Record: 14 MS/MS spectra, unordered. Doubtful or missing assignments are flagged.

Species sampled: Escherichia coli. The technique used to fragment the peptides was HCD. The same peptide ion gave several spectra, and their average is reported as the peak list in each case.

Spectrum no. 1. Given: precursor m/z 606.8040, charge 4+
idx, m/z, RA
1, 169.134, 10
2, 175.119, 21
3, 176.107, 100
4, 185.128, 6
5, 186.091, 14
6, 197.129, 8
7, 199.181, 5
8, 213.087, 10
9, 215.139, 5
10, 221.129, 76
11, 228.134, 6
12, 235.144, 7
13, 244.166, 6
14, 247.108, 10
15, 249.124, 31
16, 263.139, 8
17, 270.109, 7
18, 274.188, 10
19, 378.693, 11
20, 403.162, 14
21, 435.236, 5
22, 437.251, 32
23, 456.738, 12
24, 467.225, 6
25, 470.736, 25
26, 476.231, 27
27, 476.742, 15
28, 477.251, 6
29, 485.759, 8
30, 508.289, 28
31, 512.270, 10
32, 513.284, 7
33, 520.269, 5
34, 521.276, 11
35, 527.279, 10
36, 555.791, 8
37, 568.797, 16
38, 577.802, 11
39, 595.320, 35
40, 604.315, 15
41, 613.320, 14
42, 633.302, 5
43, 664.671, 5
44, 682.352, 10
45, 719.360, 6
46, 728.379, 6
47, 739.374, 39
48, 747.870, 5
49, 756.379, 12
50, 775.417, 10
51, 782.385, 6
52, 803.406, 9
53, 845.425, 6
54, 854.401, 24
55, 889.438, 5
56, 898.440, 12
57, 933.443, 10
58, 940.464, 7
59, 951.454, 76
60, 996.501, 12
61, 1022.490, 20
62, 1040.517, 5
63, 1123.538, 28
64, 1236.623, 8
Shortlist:
1. FTPSPVHDGLHLTAPDGSSAYVR: firm
Share of listed intensity explained: 58%
Identified fragments:
internal PV-CO: 169.13
y1: 175.12
internal PV: 197.13
internal PD: 213.09
internal LT: 215.14
a2: 221.13
internal YV-CO: 235.14
b2: 249.12
internal YV: 263.14
internal PDG: 270.11
y2: 274.19
y3: 437.25
y9-H2O++: 467.23
y9++: 476.23
y4: 508.29
y5: 595.32
internal PSPVHD: 633.30
y19+++: 664.67
y6: 682.35
b14-H2O++: 728.38
y7: 739.37
y8: 854.40
y17-H2O++: 889.44
y17++: 898.44
y9-H2O: 933.44
y9: 951.45
y19++: 996.50
y10: 1022.49
y11: 1123.54
y12: 1236.62

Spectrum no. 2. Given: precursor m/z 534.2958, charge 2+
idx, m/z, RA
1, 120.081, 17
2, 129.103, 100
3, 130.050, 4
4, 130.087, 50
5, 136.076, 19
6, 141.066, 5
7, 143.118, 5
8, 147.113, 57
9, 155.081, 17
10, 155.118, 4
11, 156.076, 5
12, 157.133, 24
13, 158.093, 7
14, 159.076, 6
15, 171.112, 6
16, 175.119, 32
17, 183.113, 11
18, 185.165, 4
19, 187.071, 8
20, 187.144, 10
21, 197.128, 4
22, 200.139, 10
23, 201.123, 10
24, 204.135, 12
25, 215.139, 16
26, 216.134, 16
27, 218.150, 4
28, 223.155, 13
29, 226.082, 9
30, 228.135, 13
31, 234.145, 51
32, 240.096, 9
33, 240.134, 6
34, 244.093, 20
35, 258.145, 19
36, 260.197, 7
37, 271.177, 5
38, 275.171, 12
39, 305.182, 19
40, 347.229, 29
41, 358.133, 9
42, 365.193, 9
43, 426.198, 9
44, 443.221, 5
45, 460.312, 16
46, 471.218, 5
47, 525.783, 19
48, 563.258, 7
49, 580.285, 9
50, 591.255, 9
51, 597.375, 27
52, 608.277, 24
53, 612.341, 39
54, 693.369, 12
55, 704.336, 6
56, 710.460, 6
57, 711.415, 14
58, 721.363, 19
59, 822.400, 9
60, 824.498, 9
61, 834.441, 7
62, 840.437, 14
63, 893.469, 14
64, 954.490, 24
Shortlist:
1. GGENIHIISK: firm
Share of listed intensity explained: 52%
Identified fragments:
y1-H2O: 129.10
y1-NH3: 130.09
y1: 147.11
y2-H2O: 216.13
b3-H2O: 226.08
y2: 234.15
b3: 244.09
y3: 347.23
b4: 358.13
internal NIH: 365.19
a5: 443.22
y4: 460.31
b5: 471.22
prec-NH3++: 525.78
a6: 580.29
b6-NH3: 591.26
y5: 597.38
b6: 608.28
a7: 693.37
b7-NH3: 704.34
y6: 710.46
b7: 721.36
y7: 824.50
b8: 834.44

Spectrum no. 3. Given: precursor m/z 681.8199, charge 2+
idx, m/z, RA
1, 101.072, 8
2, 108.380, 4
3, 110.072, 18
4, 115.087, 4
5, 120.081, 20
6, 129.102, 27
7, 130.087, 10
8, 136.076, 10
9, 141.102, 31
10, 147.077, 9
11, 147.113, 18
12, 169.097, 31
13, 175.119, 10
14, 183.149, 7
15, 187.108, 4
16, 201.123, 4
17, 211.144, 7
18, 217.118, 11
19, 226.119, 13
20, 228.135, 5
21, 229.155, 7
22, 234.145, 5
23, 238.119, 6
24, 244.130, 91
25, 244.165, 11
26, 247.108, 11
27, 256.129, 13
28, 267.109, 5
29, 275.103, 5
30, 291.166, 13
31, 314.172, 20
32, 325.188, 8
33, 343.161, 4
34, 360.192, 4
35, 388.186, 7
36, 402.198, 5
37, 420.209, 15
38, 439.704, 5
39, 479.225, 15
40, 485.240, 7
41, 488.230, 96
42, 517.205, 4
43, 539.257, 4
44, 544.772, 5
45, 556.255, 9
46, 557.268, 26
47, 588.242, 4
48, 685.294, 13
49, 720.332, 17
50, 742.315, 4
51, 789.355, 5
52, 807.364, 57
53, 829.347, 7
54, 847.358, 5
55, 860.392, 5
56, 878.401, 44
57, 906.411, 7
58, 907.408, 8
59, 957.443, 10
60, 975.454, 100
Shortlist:
1. E(pyro)YLPASYHEGSK: firm
Share of listed intensity explained: 73%
Identified fragments:
imm H: 110.07
y1-H2O: 129.10
y1-NH3: 130.09
imm Y: 136.08
internal PA-CO: 141.10
y1: 147.11
internal PA: 169.10
internal LP-CO: 183.15
internal LP: 211.14
y2-NH3: 217.12
y2: 234.15
internal PAS-H2O: 238.12
a2: 247.11
internal PAS: 256.13
internal HE: 267.11
b2: 275.10
y3: 291.17
a3: 360.19
b3: 388.19
y4-H2O: 402.20
y4: 420.21
y8++: 439.70
y9-H2O++: 479.23
b4: 485.24
y9++: 488.23
internal SYHE: 517.21
y5-H2O: 539.26
y10++: 544.77
internal PASYH: 556.26
y5: 557.27
internal PASYHE: 685.29
y6: 720.33
y7-H2O: 789.36
y7: 807.36
y8-H2O: 860.39
y8: 878.40
y9-H2O: 957.44
y9: 975.45

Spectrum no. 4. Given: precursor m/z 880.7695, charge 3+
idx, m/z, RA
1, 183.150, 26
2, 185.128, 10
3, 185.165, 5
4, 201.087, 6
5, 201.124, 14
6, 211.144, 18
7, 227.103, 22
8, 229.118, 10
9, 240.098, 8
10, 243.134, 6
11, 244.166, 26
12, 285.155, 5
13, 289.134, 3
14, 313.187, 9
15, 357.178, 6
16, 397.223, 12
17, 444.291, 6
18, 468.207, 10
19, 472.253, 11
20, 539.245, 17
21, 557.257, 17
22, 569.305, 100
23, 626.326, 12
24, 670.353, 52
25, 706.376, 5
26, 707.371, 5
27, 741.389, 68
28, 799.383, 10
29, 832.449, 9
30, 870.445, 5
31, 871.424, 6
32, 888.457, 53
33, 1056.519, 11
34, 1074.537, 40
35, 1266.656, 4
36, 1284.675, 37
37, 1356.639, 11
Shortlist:
1. EVEQALESAVN(deam)NAPIWFATPPAER: tentative
2. EVEQALESAVNN(deam)APIWFATPPAER: tentative
Positional isomers that this scan does not fully resolve.
Identified fragments, assuming the first:
internal PI-CO: 183.15
internal AL: 185.13
internal AE: 201.09
a2: 201.12
internal PI: 211.14
b2: 229.12
internal LE: 243.13
y5++: 285.16
internal QAL: 313.19
internal VEQ: 357.18
internal PIW: 397.22
b4-H2O: 468.21
y4: 472.25
b5-H2O: 539.25
b5: 557.26
y5: 569.31
y7: 741.39
b7: 799.38
y8-H2O: 870.45
y8-NH3: 871.42
y8: 888.46
b10: 1056.52
y9: 1074.54
y11-H2O: 1266.66
y11: 1284.68
b13: 1356.64

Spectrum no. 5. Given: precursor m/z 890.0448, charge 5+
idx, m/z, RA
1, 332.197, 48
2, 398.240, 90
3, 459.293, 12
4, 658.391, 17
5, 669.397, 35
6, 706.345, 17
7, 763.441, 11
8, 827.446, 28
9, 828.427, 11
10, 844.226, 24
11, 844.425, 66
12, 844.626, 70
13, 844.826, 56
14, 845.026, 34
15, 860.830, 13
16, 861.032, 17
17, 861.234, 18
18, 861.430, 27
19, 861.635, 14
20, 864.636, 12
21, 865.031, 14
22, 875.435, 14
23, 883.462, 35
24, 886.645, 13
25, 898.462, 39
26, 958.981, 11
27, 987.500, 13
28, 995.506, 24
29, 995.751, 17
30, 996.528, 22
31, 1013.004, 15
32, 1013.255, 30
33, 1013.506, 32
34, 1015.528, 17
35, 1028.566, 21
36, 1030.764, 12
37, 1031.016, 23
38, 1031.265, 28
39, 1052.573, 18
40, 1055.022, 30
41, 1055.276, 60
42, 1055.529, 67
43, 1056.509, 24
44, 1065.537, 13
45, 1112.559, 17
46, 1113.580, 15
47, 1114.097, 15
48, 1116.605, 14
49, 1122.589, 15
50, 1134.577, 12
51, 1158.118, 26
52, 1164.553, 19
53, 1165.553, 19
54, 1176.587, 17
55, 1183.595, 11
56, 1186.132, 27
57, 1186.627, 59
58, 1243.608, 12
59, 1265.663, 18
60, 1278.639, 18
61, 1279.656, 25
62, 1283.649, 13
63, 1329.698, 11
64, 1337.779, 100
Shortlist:
1. GATPAASDIQEAKEILVEHYDNIEQKIDDIDHEIADLQAK: tentative
Identified fragments:
y4: 459.29
y37^5: 844.23
y37^5 isotope: 844.43
y37^5 2nd isotope: 844.63
y37^5 3rd isotope: 844.83
prec-NH3^5: 886.65
b29+++: 1065.54
b12: 1112.56
b12 isotope: 1113.58
y21++: 1243.61

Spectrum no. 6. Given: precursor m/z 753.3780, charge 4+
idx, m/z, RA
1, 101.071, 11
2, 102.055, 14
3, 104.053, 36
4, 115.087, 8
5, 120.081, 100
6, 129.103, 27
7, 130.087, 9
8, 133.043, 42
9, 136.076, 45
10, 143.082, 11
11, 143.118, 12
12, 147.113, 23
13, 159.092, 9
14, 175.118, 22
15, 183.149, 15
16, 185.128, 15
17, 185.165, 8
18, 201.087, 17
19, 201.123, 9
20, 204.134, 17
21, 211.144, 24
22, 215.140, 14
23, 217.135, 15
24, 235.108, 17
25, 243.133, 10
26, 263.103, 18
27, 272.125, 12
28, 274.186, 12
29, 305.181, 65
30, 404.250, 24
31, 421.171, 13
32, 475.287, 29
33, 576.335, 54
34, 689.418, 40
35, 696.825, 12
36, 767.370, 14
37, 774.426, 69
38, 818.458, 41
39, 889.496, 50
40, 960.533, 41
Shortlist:
1. FDGTPWSTDKDGIIMC(cam)LLAAEITAVTGK: good
Share of listed intensity explained: 76%
Identified fragments:
imm E: 102.06
imm M: 104.05
internal AA-CO: 115.09
imm F: 120.08
y1-H2O: 129.10
y1-NH3: 130.09
imm C(cam): 133.04
internal AA: 143.08
y1: 147.11
imm W: 159.09
internal LA: 185.13
internal AE: 201.09
internal VT: 201.12
y2: 204.13
internal IT: 215.14
a2: 235.11
internal EI: 243.13
b2: 263.10
internal AAE: 272.13
y3: 305.18
y4: 404.25
b4: 421.17
y5: 475.29
y6: 576.34
y7: 689.42
b14++: 767.37
y8: 818.46
y9: 889.50
y10: 960.53

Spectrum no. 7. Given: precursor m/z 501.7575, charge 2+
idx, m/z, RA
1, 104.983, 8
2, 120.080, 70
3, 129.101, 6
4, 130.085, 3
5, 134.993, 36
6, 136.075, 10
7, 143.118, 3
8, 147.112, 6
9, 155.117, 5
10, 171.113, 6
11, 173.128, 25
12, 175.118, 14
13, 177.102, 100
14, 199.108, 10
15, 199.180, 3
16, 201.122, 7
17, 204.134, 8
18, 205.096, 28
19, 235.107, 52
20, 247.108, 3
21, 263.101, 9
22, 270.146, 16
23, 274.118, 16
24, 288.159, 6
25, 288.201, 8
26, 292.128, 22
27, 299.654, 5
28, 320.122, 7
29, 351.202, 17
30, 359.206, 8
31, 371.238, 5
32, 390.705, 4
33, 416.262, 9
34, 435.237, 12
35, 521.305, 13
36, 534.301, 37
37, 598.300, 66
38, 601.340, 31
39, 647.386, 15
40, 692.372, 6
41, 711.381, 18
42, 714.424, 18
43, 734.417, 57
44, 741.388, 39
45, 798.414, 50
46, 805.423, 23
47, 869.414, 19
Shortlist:
1. GFSLYM(ox)LR: firm
Share of listed intensity explained: 66%
Identified fragments:
imm F: 120.08
imm Y: 136.08
internal SL-CO: 173.13
y1: 175.12
a2: 177.10
internal SL: 201.12
b2: 205.10
internal FS: 235.11
b3-H2O: 274.12
y2: 288.20
b3: 292.13
y4++: 299.65
y3-CH4SO: 371.24
y6-H2O++: 390.71
y3: 435.24
y4-CH4SO: 534.30
y4: 598.30
y5-CH4SO: 647.39
y5: 711.38
y6-CH4SO: 734.42
y6: 798.41

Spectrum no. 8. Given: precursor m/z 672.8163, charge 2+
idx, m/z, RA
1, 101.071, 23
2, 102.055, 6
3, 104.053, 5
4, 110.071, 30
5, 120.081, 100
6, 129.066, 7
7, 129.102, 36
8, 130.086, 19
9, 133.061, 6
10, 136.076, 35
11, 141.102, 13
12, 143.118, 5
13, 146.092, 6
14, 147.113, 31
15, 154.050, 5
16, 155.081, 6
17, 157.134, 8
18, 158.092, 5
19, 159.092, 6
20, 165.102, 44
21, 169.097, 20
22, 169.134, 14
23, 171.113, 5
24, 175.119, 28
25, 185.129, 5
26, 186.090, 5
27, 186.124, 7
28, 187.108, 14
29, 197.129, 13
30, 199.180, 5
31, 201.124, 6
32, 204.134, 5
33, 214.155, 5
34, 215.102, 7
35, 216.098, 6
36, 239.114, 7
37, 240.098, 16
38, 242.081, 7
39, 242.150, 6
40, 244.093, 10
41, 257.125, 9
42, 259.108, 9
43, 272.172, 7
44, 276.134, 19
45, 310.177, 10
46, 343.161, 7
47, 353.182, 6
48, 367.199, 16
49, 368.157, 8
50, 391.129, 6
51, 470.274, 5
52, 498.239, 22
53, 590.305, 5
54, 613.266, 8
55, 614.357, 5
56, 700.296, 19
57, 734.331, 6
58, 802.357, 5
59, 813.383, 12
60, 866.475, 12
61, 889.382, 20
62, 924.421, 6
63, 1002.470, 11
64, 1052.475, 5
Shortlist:
1. FQQQLSDMGYK: firm
Share of listed intensity explained: 46%
Identified fragments:
imm Q: 101.07
imm M: 104.05
imm F: 120.08
y1-H2O: 129.10
y1-NH3: 130.09
imm Y: 136.08
y1: 147.11
b2-NH3: 259.11
b2: 276.13
y2: 310.18
y3: 367.20
internal SDMG: 391.13
y4: 498.24
y5: 613.27
y6: 700.30
y7: 813.38
y8-NH3: 924.42
y9-NH3: 1052.48

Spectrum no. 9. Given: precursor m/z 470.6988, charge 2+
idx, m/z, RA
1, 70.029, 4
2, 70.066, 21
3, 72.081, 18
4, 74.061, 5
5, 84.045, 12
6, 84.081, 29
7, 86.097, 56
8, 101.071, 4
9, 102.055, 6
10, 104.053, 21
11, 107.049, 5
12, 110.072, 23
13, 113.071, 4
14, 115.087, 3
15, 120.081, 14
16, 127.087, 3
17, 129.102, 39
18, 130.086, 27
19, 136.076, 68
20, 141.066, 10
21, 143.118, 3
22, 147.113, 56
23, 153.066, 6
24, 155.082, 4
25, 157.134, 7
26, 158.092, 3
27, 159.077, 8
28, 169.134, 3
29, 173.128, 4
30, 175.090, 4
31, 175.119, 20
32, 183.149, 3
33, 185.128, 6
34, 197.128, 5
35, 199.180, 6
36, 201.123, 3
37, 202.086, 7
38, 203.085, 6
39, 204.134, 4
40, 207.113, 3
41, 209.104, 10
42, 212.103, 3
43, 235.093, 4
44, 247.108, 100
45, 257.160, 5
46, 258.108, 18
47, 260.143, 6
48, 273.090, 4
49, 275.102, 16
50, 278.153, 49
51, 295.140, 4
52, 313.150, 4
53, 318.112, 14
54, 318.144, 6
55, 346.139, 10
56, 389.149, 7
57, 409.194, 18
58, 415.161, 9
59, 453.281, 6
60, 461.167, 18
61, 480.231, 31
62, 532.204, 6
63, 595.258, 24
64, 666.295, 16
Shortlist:
1. E(pyro)YADAMMK: firm
Share of listed intensity explained: 65%
Identified fragments:
a1: 84.05
imm K-NH3: 84.08
imm M: 104.05
y1-H2O: 129.10
y1-NH3: 130.09
imm Y: 136.08
y1: 147.11
internal AM-CO: 175.09
internal AM: 203.09
a2: 247.11
internal ADA: 258.11
y2-H2O: 260.14
b2: 275.10
y2: 278.15
internal DAM: 318.11
a3: 318.14
b3: 346.14
internal ADAM: 389.15
y3: 409.19
b4: 461.17
y4: 480.23
b5: 532.20
y5: 595.26
y6: 666.30

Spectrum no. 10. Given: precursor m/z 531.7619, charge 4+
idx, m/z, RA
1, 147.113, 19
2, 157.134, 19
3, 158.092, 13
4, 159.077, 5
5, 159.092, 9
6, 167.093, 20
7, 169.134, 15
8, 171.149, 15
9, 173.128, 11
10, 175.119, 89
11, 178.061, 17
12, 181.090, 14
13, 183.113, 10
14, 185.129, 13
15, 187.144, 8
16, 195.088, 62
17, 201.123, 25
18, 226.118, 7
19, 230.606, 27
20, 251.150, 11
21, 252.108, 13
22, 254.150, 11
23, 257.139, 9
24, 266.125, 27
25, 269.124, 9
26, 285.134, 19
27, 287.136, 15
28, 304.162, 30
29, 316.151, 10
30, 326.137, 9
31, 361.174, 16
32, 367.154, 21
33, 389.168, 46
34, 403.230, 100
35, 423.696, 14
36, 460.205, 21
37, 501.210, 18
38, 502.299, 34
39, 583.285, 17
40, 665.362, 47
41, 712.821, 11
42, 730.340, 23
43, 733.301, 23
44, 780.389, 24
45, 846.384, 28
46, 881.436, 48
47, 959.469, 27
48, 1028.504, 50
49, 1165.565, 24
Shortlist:
1. GHGHAASDIIHFTDYVVER: firm
Share of listed intensity explained: 81%
Identified fragments:
y1-NH3: 158.09
internal AS: 159.08
a2: 167.09
y1: 175.12
b2: 195.09
b5++: 230.61
internal IH: 251.15
b3: 252.11
internal HF-CO: 257.14
b6++: 266.13
internal HF: 285.13
y2-NH3: 287.14
y2: 304.16
internal SDI: 316.15
a4: 361.17
b8++: 367.15
b4: 389.17
y3: 403.23
b9++: 423.70
b5: 460.21
internal HFTD: 501.21
y4: 502.30
y9++: 583.29
y5: 665.36
b14++: 730.34
b8: 733.30
y6: 780.39
b9: 846.38
y7: 881.44
b10: 959.47
y8: 1028.50
y9: 1165.57

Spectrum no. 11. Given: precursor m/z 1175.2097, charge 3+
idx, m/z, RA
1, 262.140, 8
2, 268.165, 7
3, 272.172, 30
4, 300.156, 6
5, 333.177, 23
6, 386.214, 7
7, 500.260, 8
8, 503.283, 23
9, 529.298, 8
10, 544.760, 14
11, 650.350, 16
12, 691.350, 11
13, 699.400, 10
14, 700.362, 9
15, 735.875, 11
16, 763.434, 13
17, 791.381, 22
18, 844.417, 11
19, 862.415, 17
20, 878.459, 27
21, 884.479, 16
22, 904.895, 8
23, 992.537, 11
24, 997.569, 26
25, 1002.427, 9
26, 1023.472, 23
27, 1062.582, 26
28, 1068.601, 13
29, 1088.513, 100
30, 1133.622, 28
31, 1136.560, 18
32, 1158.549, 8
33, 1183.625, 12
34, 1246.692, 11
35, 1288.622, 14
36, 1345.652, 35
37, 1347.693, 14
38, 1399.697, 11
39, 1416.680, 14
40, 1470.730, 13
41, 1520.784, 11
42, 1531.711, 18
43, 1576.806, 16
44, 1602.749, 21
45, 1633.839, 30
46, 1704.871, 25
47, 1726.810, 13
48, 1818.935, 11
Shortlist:
1. FM(ox)SDASIYAFLSMEQAIADAGLSPEAYQNNPR: fair
2. FMSDASIYAFLSM(ox)EQAIADAGLSPEAYQNNPR: speculative
Positional isomers that this scan does not fully resolve.
Identified fragments, assuming the first:
y2: 272.17
internal IAD: 300.16
y3: 386.21
y4: 500.26
y9++: 544.76
y6: 791.38
y7: 862.42
b9: 1002.43
y9: 1088.51
y11: 1288.62
y12: 1345.65
y13: 1416.68
y14: 1531.71
y15: 1602.75

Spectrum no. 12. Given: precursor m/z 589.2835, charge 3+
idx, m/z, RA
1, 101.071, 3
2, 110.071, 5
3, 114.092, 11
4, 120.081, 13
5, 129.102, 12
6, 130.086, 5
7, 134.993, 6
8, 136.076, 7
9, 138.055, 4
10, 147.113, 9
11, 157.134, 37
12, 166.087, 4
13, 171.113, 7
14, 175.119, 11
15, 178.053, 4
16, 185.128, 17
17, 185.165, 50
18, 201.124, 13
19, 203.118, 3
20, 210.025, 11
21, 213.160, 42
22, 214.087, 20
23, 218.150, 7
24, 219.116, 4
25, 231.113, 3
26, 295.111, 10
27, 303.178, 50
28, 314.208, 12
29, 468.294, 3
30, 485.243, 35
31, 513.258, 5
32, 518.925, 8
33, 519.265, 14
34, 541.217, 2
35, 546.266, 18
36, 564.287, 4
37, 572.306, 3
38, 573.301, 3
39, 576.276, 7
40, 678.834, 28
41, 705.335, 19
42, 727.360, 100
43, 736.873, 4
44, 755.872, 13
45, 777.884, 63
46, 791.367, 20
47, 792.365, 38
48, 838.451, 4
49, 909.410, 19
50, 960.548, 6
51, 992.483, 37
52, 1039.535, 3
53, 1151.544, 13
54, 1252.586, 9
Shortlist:
1. FM(ox)VM(ox)VSSNGGQQHIAK: good
Share of listed intensity explained: 24%
Identified fragments:
imm Q: 101.07
imm H: 110.07
imm F: 120.08
y1-H2O: 129.10
y1-NH3: 130.09
y1: 147.11
y2-NH3: 201.12
y2: 218.15
b2-CH4SO: 231.11
b2: 295.11
y3-NH3: 314.21
y4: 468.29
b4: 541.22
y14-H2O++: 727.36
y8: 838.45
y10: 1039.54

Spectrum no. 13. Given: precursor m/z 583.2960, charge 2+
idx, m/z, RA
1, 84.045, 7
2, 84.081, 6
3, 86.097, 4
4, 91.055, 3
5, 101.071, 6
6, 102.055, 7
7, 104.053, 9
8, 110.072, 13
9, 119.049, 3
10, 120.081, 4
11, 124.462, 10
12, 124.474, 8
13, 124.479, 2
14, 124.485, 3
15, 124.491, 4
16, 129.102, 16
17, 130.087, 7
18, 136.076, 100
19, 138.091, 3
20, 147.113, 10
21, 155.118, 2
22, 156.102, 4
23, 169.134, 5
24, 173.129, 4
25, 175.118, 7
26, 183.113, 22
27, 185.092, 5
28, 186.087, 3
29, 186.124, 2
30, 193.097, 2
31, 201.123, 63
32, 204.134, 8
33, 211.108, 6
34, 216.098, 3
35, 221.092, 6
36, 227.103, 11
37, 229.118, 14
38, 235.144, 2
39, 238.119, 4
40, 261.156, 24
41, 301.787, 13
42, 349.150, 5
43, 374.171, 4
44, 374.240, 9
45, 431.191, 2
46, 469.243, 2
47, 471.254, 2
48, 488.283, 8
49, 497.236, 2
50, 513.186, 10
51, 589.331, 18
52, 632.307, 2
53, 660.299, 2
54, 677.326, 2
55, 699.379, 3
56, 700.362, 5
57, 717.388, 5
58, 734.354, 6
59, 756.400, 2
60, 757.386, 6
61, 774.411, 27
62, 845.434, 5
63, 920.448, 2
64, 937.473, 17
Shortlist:
1. EVYGQTNIGGK: firm
Share of listed intensity explained: 71%
Identified fragments:
imm E-H2O: 84.05
imm K-NH3: 84.08
imm L/I: 86.10
imm Q: 101.07
a1: 102.06
y1-H2O: 129.10
y1-NH3: 130.09
imm Y: 136.08
y1: 147.11
internal GQ: 186.09
y2-H2O: 186.12
internal YG-CO: 193.10
a2: 201.12
y2: 204.13
b2-H2O: 211.11
internal TN: 216.10
internal YG: 221.09
b2: 229.12
y3: 261.16
internal YGQ: 349.15
b3-H2O: 374.17
y4: 374.24
b4-H2O: 431.19
y9++: 469.24
y5-NH3: 471.25
y5: 488.28
y6: 589.33
b6-H2O: 660.30
y7-H2O: 699.38
y7-NH3: 700.36
y7: 717.39
y8-H2O: 756.40
y8-NH3: 757.39
y8: 774.41
y9-NH3: 920.45
y9: 937.47

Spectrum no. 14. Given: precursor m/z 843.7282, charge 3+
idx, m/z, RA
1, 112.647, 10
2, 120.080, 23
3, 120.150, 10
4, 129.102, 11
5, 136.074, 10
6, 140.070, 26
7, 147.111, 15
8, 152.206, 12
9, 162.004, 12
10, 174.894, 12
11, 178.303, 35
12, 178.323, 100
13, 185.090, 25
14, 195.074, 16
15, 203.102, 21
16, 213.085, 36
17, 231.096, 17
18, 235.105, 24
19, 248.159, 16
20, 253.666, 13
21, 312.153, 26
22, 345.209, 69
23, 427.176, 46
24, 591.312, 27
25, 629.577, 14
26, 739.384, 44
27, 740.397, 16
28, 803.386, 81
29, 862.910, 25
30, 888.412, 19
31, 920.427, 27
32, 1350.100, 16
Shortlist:
1. ETVDFVDNYDGTEKIPDVM(ox)PTK: good
Share of listed intensity explained: 54%
Identified fragments:
imm F: 120.08
y1-H2O: 129.10
imm Y: 136.07
y1: 147.11
a2: 203.10
b2-H2O: 213.09
b2: 231.10
y2: 248.16
b3-H2O: 312.15
y3: 345.21
b4-H2O: 427.18
y5: 591.31
y7-CH4SO: 739.38
y7-CH4SO isotope: 740.40
y7: 803.39